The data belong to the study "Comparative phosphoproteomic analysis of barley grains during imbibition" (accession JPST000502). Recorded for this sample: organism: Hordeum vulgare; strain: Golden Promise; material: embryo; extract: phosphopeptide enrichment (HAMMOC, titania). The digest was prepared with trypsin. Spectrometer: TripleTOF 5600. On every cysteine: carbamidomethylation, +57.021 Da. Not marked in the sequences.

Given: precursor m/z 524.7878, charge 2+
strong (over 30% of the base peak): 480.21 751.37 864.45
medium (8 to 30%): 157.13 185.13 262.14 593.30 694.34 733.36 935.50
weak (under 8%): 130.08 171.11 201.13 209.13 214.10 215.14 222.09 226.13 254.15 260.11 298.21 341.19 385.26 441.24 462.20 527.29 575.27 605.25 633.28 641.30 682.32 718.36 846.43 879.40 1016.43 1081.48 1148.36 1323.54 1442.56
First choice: LAIGTLSMDK (0.99)
Modified residues: none
Elemental formula: C45H81N11O15S
Theoretical neutral mass: 1047.5634 Da
Backbone bonds with an ion: 7 of 9
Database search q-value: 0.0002
Identified fragments: 262.14 = y2 | 480.21 = y4 | 593.30 = y5 | 694.34 = y6 | 751.37 = y7 | 864.45 = y8 | 935.50 = y9 | 130.08 = y1-17 | 462.20 = y4-18 | 733.36 = y7-18 | 846.43 = y8-18 | 157.13 = a2 | 171.11 = int IG